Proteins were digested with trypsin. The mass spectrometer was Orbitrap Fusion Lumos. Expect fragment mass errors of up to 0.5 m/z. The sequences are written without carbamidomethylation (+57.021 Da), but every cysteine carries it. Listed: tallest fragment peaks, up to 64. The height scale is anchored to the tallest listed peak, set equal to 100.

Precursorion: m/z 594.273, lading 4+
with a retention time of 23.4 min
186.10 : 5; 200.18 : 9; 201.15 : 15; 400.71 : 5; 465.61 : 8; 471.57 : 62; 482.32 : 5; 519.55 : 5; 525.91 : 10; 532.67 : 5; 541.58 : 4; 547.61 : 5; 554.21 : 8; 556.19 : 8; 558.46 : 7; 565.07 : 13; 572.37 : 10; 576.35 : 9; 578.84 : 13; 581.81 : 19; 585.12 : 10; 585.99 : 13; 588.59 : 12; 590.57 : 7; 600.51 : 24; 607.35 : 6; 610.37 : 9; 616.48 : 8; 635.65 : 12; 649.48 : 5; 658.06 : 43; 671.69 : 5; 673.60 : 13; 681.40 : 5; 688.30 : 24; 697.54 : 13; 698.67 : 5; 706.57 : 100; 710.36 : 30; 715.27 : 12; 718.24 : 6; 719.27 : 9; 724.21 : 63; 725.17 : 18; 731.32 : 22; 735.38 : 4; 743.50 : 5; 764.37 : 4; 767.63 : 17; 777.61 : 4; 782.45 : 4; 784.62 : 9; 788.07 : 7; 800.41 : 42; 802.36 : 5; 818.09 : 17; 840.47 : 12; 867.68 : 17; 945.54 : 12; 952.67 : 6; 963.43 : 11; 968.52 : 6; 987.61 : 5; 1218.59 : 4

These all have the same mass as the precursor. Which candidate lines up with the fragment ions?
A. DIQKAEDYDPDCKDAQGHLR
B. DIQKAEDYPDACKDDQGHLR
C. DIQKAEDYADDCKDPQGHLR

Candidate B.

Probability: 99%
Peak assignments: y(4)+ 482.32, y(5)+ 610.37, y(7)+ 840.47, y(8)+ 968.52, y(9)++ 565.07, y(10)++ 600.51, y(11)++ 658.06, y(12)++ 706.57, y(12)+++ 471.57, y(13)++ 788.07, y(13)+++ 525.91, y(17)+++ 673.60, b(5)+ 556.19, b(7)+ 800.41, b(8)+ 963.43, b(10)++ 588.59, y(12)-H2O++ 697.54, b(7)-H2O+ 782.45, a(2)+ 201.15, y(16)++ or b(8)-H2O+ 945.54